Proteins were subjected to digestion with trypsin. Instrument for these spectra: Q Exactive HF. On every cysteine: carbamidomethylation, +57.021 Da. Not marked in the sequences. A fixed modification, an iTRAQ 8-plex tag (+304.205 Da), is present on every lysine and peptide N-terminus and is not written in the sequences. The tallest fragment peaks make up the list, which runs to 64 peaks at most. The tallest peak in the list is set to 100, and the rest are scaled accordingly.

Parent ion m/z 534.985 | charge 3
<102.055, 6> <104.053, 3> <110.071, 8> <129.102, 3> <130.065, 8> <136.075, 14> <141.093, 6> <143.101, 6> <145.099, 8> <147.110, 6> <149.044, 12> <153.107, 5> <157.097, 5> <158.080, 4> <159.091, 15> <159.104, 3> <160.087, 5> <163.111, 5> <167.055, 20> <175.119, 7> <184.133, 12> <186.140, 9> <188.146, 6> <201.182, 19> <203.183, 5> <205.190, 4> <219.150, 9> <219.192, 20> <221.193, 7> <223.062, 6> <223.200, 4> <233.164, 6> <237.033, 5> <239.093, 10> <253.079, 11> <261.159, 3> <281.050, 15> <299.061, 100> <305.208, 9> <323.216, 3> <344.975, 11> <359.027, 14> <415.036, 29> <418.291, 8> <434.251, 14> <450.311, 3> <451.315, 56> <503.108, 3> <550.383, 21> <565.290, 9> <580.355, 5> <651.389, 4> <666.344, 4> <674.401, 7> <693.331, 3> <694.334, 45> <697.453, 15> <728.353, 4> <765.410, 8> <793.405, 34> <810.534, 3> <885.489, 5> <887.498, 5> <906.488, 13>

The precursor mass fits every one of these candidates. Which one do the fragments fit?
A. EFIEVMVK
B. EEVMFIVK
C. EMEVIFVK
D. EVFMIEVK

C

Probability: 0.99
Ions assigned: 451.315 [y1]; 694.334 [b3]; 793.405 [b4]; 550.383 [y2]; 697.453 [y3]; 434.251 [b1]; 906.488 [b5]; 565.290 [b2]; 305.208 [intact tag]; 765.410 [a4]; 102.055 [imm. E]; 666.344 [a3]; 104.053 [imm. M]; 810.534 [y4]